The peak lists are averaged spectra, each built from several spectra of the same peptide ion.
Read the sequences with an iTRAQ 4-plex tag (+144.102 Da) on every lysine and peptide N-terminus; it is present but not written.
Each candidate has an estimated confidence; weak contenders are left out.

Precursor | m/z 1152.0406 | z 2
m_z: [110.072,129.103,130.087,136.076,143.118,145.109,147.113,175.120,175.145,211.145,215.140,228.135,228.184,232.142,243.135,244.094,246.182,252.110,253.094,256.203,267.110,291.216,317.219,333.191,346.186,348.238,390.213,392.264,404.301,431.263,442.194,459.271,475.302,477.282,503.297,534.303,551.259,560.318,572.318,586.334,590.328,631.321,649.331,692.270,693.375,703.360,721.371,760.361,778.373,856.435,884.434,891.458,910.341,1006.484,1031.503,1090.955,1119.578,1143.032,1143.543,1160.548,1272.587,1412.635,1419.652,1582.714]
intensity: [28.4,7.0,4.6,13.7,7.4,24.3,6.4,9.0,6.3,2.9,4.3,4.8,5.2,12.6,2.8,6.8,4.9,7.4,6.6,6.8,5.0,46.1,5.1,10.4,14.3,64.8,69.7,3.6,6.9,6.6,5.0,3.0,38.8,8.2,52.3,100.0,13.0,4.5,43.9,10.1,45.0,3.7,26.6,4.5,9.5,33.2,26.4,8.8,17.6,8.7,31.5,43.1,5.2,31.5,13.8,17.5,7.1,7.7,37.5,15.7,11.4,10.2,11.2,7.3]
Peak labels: y1 +K at 291.216, y2 +G at 348.238, y3 +E at 477.282, y4 +G at 534.303, y5 +D at 649.331, y6 +E at 778.373, y7 +L at 891.458, y8 +D at 1006.484, y9 +H at 1143.543, y10 +E at 1272.587, y11 +F at 1419.652, y12 +Y at 1582.714, b1 +S at 232.142, b2 +T at 333.191, b3 +G at 390.213, b4 +I at 503.297, b5 +S at 590.328, b6 +M at 721.371, b7 +Y at 884.434, b8 +F at 1031.503, b9 +E at 1160.548, b11 +HD at 1412.635, y3-H2O at 459.271, y5-H2O at 631.321, y6-H2O at 760.361, b5-H2O at 572.318, b6-H2O at 703.360, a4 at 475.302, a6 at 693.375, a7 at 856.435, parent-H2O++ at 1143.032, int(LE-CO) at 215.140, int(LE) at 243.135, int(GEG) at 244.094, int(HD) at 253.094, int(EH) at 267.110, imm(H) at 110.072, imm(Y) at 136.076, intact tag at 145.109
Candidate: STGISMYFEHDLEDGEGK, probability 0.99
Residues the ladder does not order: none

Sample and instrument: Sample organism: Plasmodium falciparum. The data were collected using HCD fragmentation.